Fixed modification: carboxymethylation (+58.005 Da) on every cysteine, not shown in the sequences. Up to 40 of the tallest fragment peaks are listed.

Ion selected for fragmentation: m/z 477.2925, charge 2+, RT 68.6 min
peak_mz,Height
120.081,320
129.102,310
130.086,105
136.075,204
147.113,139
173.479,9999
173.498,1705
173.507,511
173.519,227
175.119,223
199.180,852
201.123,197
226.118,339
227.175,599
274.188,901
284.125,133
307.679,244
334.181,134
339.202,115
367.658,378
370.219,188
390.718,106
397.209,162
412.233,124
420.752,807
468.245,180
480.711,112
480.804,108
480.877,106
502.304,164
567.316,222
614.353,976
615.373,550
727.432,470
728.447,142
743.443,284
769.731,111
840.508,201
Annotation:
- y1+, 175.12
- y2+, 274.19
- b3+, 339.20
- y7-NH3++, 412.23
- y7++, 420.75
- y4+, 502.30
- y5+, 615.37
- y6+, 743.44
- y7+, 840.51
Assignment: IPQLLDVR, 90%
PTMs: none
Calculated mass: 952.5706 Da
Mass error: -0.1 ppm
Cleavages seen: 6 of 7
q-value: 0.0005
Neutral mass: 952.570 Da
Order not fixed by the main ion series: L5-D6

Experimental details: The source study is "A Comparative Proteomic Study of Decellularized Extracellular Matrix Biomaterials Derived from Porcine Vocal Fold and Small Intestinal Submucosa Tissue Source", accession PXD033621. Organism: Sus scrofa. Sample details: material: vocal fold; treatment: decellularized. Cleavage enzyme: trypsin. Data were collected on Orbitrap Fusion.